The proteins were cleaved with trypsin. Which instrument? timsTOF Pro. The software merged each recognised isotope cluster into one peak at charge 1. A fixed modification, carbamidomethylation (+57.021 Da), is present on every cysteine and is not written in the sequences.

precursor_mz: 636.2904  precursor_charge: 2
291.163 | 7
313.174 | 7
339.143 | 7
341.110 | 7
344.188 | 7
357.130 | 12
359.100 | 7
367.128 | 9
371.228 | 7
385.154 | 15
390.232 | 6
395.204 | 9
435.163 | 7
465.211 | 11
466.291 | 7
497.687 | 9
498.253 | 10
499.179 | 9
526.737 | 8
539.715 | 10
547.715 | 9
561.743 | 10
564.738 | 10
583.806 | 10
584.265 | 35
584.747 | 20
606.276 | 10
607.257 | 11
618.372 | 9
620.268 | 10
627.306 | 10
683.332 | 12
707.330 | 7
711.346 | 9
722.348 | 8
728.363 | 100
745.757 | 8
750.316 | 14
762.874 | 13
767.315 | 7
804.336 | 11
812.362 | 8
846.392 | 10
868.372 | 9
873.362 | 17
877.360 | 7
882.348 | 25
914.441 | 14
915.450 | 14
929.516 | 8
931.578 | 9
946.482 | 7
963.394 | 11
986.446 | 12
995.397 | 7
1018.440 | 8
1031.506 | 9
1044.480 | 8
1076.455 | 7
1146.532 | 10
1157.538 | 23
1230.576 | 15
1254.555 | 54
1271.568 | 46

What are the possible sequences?
NNEWHNSVSGK (99%)

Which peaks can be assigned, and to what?
mz,ion
291.163,y3
341.110,b3-NH3
390.232,y4
728.363,y7
882.348,b7
914.441,y8
915.450,y8 isotope
963.394,b8-H2O
1271.568,prec

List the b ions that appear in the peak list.
b7.

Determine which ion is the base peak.
The identity of the m/z 728.363 peak is y7: the last 7 residues (HNSVSGK), charge 1+.

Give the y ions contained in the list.
y3, y4, y7 and y8.

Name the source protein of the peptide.
Aldehyde dehydrogenase 1A1 (Aldh1a1, P24549), residues 26 to 36.